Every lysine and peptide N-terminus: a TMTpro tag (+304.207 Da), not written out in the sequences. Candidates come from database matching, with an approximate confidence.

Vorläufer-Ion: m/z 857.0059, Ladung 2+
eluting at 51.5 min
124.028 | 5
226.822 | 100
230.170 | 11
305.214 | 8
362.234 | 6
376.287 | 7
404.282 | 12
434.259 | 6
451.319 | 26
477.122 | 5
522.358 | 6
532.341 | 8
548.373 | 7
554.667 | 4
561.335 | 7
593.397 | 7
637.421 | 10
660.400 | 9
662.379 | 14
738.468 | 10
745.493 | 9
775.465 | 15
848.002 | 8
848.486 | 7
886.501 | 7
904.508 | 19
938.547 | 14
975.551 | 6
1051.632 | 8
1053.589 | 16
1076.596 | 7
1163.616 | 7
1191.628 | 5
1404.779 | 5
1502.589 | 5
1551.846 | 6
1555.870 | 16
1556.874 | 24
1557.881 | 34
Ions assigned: 451.319 y1, 637.421 y3, 738.468 y4, 938.547 y6, 1051.632 y7, 362.234 b1, 561.335 b3, 662.379 b4, 775.465 b5, 904.508 b6, 975.551 b7, 1076.596 b8, 1163.616 b9, 886.501 b6-H2O, 848.002 parent-H2O 2+, 848.486 parent-NH3 2+, 305.214 tag ion
Matches:
#1 GAQTIEATSVK (confident, 99%)
Mods: only the fixed ones; Formula: C62[13C]14H131N15[15N]4O24; Monoisotopic mass: 1711.9965 Da; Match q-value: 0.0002

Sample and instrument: Protease: trypsin. Analysis was carried out on Orbitrap Fusion Lumos.